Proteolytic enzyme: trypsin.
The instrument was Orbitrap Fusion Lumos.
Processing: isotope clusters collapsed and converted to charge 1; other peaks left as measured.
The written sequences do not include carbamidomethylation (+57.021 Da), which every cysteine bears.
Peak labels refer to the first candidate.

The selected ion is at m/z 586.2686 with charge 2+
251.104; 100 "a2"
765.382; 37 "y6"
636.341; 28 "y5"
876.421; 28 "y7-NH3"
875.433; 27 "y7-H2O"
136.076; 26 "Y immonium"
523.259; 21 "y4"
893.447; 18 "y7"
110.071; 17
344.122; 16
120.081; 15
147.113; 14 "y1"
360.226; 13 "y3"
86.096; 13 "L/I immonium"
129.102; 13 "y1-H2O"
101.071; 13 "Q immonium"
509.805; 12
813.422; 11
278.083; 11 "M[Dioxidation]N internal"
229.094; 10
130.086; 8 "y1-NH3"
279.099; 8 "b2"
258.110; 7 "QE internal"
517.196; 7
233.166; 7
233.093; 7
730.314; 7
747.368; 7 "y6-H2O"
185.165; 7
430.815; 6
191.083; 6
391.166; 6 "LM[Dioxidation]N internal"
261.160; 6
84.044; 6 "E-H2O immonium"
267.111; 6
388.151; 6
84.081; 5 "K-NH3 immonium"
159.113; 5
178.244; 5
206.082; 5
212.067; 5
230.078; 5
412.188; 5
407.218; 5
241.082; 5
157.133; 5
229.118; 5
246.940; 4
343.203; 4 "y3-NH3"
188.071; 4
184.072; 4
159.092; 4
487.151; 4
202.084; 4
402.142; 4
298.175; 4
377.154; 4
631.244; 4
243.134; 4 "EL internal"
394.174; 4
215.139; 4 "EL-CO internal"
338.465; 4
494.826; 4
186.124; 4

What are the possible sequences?
DYQELM[Dioxidation]NVK
Match confidence: high

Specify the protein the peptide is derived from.
Keratin, type II cytoskeletal 79 (KRT79, Q5XKE5), residues 428 to 436; the same sequence is also encoded elsewhere (other genes: 3).

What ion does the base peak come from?
The signal at m/z 251.104 corresponds to a2, namely the first 2 residues (DY), charge 1+, minus CO.

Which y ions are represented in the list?
y1, y3, y4, y5, y6 and y7.

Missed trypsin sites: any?
No.